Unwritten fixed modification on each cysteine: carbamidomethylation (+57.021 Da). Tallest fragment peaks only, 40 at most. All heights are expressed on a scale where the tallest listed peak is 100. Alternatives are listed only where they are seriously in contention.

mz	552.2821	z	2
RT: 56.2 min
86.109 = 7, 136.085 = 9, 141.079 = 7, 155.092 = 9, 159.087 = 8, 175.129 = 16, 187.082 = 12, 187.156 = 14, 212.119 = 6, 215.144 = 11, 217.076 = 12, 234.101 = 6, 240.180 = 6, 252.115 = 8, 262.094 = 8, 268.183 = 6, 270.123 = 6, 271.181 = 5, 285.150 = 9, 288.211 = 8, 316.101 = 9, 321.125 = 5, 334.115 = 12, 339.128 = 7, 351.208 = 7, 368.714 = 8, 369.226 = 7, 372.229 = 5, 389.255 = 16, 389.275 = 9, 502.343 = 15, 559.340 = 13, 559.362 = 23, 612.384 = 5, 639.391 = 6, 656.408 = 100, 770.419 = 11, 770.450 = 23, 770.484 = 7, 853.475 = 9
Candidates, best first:
1. GEM[+15.9949]NPGITLR	99%
Share of listed intensity explained: 47%; Cleavages seen: 6 of 9; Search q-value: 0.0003; Measured neutral mass: 1102.550 Da; Order not fixed by the main ion series: G1-M3, L9-R10
Peak annotations: y_2-NH3 = 271.18, y_2 = 288.21, b_3-H2O = 316.10, b_3 = 334.12, y_3-NH3 = 372.23, y_3 = 389.26, y_4 = 502.34, y_5 = 559.36, y_6-NH3 = 639.39, y_6 = 656.41, y_7 = 770.45

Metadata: The sample: organism: Helicobacter pylori. The digesting enzyme was trypsin.